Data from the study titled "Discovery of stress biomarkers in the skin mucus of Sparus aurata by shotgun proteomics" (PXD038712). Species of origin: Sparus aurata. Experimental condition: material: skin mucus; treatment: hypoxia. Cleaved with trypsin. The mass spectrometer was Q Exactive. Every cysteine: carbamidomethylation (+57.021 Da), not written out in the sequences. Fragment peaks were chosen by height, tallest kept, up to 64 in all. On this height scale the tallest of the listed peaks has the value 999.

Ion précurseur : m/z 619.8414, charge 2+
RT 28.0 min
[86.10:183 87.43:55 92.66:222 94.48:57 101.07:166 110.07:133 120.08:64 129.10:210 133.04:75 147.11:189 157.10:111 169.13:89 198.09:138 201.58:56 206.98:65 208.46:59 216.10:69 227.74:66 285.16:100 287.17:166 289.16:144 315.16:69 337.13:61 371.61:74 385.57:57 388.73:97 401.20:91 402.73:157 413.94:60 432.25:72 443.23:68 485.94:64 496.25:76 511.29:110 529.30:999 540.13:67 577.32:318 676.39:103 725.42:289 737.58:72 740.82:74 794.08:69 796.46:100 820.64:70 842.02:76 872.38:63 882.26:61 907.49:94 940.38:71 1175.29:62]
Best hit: ASGVQAPVPPSTK [99%]
Monoisotopic mass: 1237.6667 Da
Precursor error: +1.3 ppm
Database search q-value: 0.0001
Species: Sparus aurata
Precursor neutral mass: 1237.668 Da
What each peak is: 101.07: immonium Q, 129.10: y1-H2O, 147.11: y1, 198.09: b3-H2O, 216.10: b3, 285.16: internal-GVQ, 287.17: a4, 315.16: b4, 432.25: y4, 443.23: b5, 496.25: b6-H2O, 511.29: y5-H2O, 529.30: y5, 725.42: y7, 796.46: y8, 907.49: y9-NH3